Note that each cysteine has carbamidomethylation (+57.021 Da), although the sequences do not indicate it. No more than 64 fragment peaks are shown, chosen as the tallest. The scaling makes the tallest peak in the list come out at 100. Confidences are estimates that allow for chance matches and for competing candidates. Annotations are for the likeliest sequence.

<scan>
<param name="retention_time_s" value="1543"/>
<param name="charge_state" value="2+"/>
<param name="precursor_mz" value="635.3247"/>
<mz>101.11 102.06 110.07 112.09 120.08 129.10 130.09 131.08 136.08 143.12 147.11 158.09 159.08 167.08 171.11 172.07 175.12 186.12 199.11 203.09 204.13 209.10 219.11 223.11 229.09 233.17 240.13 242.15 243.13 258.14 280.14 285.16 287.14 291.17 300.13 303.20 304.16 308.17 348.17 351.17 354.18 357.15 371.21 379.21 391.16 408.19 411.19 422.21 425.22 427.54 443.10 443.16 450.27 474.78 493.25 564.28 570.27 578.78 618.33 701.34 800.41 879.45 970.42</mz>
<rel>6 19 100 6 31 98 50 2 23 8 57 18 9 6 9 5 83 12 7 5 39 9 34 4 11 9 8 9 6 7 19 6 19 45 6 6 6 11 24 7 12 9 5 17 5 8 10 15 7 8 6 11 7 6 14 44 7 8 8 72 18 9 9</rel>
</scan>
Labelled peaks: {"147.11": "y1 +K", "204.13": "y2 +G", "422.21": "y4 +M(+15.99)A", "493.25": "y5 +A", "564.28": "y6 +A", "701.34": "y7 +H", "351.17": "y7++", "800.41": "y8 +V", "578.78": "y12++", "171.11": "b2 +LG", "285.16": "b3 +N", "129.10": "y1-H2O", "130.09": "y1-NH3", "186.12": "y2-H2O", "258.14": "y3-NH3", "570.27": "y12-NH3++", "143.12": "a2", "280.14": "internal-HAA", "300.13": "internal-NNA", "308.17": "internal-AVH", "357.15": "internal-GNNA", "101.11": "imm. K", "110.07": "imm. H"}
Interpretation: LGNNAVHAAM(+15.99)AGK
Confidence in the match: very high
Modifications: oxidation on M10 | Calculated monoisotopic mass: 1268.6296 Da | Explained intensity: 54% | Cleavages seen: 10 of 12 | Residues whose order the peaks leave open: N4-A5, M10-A11

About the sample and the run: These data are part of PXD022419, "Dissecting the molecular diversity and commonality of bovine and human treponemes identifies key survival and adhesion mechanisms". Recorded for this sample: organism: Treponema sp. T19; material: cell pellet. Digestion protease: trypsin. These spectra were measured on Q Exactive.